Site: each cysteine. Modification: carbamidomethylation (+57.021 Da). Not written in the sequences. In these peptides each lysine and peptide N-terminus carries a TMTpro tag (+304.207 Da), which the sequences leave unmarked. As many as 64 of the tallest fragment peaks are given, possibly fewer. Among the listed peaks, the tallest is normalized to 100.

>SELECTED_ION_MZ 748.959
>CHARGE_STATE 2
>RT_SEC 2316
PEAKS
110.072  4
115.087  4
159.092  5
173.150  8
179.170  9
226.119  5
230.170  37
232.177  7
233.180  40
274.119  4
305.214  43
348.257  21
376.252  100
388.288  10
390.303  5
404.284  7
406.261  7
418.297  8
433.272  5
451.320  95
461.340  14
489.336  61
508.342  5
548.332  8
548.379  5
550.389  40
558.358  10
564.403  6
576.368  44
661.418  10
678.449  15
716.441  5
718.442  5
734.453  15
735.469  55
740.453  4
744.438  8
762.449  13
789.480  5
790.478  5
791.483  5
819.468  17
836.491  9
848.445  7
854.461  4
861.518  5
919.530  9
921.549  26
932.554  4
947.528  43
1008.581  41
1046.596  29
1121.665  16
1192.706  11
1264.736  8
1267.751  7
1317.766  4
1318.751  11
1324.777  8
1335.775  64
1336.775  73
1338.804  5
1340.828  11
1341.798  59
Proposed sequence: AISWGQVK (0.99)
PTMs: only the fixed ones
Elemental formula: C57[13C]14H115N13[15N]4O17
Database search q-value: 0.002
Source protein: Protein ELYS (AHCTF1, Q8WYP5)
Species: Homo sapiens
Measured neutral mass: 1495.903 Da
Cleavage: one end was not made by the enzyme
Ion assignments:
451.32: y1
550.39: y2
678.45: y3
735.47: y4
921.55: y5
1008.58: y6
1121.67: y7
376.25: b1
489.34: b2
576.37: b3
762.45: b4
819.47: b5
947.53: b6
1046.60: b7
661.42: y3-NH3
718.44: y4-NH3
558.36: b3-H2O
744.44: b4-H2O
348.26: a1
461.34: a2
548.38: a3
734.45: a4
919.53: a6
274.12: internal SW
159.09: immonium W
305.21: tag ion

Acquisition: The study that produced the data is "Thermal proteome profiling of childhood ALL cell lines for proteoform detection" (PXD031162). The sample was sourced from Homo sapiens. Conditions of this sample: material: cells; health: childhood B cell precursor acute lymphoblastic leukemia; extract: soluble protein after heat treatment; fraction: 56. Cleaved with trypsin. MS instrument: Q Exactive HF | fragmentation: HCD.